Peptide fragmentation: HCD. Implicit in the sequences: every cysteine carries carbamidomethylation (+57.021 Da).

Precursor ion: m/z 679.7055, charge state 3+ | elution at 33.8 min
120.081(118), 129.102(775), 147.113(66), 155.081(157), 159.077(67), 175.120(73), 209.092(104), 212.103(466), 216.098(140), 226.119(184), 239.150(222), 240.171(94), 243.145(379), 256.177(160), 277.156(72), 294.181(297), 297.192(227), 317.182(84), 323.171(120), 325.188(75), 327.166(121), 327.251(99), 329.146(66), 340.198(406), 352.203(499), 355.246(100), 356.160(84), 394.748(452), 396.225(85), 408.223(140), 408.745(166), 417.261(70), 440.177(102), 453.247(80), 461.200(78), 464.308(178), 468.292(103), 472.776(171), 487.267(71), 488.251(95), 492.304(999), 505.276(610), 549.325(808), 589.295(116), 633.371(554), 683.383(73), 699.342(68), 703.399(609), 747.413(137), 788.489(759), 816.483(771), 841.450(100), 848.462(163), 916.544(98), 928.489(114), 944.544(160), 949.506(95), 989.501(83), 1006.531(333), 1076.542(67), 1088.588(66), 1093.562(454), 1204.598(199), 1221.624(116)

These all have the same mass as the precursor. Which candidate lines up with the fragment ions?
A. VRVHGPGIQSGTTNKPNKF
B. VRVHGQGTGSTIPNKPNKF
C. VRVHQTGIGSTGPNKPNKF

VRVHGPGIQSGTTNKPNKF, choice A.

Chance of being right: 99%
Annotated peaks:
120.081  b2-NH3^2
155.081  GP internal
159.077  GT internal
212.103  PN internal
216.098  QS internal
239.150  b2-NH3
243.145  NK internal
256.177  b2
277.156  y2-NH3
294.181  y2
325.188  GPGI internal
327.251  a3
340.198  NKP internal
352.203  b7^2
355.246  b3
396.225  PGIQ internal
408.223  y3
408.745  b8^2
464.308  a4
468.292  KPNK internal
472.776  b9^2
487.267  y4-H2O
488.251  y4-NH3
492.304  b4
505.276  y4
549.325  b5
633.371  y5
703.399  b7
747.413  y6
788.489  a8
816.483  b8
848.462  y7
916.544  a9
944.544  b9
949.506  y8
989.501  y9-NH3
1006.531  y9
1076.542  y10-NH3
1088.588  b11
1093.562  y10
1204.598  y11-NH3
1221.624  y11